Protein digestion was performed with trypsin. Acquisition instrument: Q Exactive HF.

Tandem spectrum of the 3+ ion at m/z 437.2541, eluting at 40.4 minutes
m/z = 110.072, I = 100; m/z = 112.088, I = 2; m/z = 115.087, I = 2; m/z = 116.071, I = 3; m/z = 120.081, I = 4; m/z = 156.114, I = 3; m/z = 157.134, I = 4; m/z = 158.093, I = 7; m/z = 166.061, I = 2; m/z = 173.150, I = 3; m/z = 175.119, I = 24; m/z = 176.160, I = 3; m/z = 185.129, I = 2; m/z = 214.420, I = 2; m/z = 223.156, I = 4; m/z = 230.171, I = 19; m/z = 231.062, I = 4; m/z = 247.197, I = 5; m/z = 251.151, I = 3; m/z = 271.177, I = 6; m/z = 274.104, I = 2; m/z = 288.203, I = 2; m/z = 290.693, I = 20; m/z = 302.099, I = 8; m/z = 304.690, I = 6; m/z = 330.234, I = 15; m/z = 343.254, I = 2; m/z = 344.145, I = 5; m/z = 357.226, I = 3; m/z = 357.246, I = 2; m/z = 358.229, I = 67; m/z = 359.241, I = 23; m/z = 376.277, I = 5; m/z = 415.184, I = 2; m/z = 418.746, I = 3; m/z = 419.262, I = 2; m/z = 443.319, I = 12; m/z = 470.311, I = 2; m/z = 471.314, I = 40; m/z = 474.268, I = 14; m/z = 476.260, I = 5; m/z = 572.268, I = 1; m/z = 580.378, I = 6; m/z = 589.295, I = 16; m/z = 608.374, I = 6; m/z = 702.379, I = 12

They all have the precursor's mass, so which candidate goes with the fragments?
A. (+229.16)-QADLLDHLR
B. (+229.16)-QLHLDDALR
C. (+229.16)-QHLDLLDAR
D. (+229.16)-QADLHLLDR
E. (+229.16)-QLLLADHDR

Option B.

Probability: 0.99
Matched peaks:
m/z 110.072: imm H
m/z 112.088: imm R-NH3
m/z 157.134: int(AL-CO)
m/z 158.093: y1-NH3
m/z 175.119: y1
m/z 185.129: int(AL)
m/z 223.156: int(LH-CO)
m/z 230.171: tag ion
m/z 231.062: int(DD)
m/z 251.151: int(LH)
m/z 271.177: y2-NH3
m/z 288.203: y2
m/z 302.099: int(DDA)
m/z 304.690: b3 2+
m/z 330.234: a1
m/z 344.145: int(LDD)
m/z 358.229: b1
m/z 359.241: y3
m/z 415.184: int(LDDA)
m/z 418.746: b5 2+
m/z 443.319: a2
m/z 471.314: b2
m/z 474.268: y4
m/z 476.260: b6 2+
m/z 572.268: y5-NH3
m/z 580.378: a3
m/z 589.295: y5
m/z 608.374: b3
m/z 702.379: y6